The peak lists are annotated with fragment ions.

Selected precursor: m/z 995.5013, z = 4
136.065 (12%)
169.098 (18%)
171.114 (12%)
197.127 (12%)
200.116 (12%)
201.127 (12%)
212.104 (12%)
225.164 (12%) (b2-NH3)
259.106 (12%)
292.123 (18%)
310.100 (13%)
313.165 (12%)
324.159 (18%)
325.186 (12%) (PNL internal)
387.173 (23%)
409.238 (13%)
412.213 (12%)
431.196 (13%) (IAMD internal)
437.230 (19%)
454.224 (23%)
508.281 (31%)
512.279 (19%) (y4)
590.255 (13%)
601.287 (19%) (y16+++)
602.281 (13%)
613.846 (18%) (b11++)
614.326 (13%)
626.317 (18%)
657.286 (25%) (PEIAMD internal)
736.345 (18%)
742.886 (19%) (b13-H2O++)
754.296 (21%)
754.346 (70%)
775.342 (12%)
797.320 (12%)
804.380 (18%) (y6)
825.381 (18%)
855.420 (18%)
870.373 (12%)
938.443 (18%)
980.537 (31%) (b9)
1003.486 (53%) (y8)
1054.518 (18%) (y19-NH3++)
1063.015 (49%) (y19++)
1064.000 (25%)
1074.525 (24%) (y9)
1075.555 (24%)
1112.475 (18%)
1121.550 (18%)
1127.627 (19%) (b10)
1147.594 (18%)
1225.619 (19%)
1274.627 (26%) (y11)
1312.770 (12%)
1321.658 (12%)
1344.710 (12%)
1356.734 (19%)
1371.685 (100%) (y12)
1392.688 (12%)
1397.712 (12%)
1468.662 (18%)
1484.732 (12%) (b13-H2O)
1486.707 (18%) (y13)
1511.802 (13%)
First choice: KLIGDPNLEFVEM(ox)PALAPPEIAMDPSLAAQYEHDLK (prob. 90%)
Modifications: oxidation on M13
Formula: C179H280N42O56S2
Calculated monoisotopic mass: 3977.9795 Da
Error: -0.8 ppm
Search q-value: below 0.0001
Observed mass: 3977.976 Da
Stretches of unproven order: K1-E9, E12-A17, P18-E20, I21-M23, S26-L27, A29-Q30, Y31-E32, H33-K36

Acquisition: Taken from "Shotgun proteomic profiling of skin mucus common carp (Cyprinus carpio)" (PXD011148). Sample organism: Cyprinus carpio. Protein cleavage by trypsin. Analysis was carried out on TripleTOF 5600.